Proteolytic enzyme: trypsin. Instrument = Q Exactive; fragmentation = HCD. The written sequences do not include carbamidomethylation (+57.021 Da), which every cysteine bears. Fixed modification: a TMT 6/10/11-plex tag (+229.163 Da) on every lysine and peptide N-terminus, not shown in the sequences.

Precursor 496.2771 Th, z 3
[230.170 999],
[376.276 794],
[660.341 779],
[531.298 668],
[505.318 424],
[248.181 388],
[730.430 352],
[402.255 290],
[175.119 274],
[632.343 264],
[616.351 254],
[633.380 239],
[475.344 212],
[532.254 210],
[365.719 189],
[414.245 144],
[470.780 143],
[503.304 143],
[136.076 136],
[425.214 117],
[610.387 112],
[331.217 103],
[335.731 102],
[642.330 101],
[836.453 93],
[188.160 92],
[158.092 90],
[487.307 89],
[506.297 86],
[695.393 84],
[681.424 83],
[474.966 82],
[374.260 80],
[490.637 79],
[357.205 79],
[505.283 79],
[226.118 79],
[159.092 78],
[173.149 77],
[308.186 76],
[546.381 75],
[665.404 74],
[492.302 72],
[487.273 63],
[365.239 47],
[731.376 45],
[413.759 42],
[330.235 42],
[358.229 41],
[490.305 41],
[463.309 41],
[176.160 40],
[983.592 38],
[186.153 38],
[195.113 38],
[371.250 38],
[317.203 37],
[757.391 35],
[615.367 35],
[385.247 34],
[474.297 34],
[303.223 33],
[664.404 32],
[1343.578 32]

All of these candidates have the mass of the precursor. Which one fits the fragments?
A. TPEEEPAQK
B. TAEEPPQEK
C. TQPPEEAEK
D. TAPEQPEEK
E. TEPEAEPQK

B
A count of matched b and y ions gives 2 for A, 11 for B, 3 for C, 4 for D and 5 for E.

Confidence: high
Fragment ions: whole tag at 230.170, y1 at 376.276, b4 at 660.341, b3 at 531.298, y2 at 505.318, y4 at 730.430, b2 at 402.255, a4 at 632.343, y3-NH3 at 616.351, y3 at 633.380, y4 2+ at 365.719, y5 2+ at 414.245, a3 at 503.304, b1 at 331.217, b4-H2O at 642.330, y2-H2O at 487.307, a2 at 374.260, y4-NH3 2+ at 357.205, internal PQ at 226.118, y3-H2O 2+ at 308.186, internal PP at 195.113, b5 at 757.391, y3-H2O at 615.367, a1 at 303.223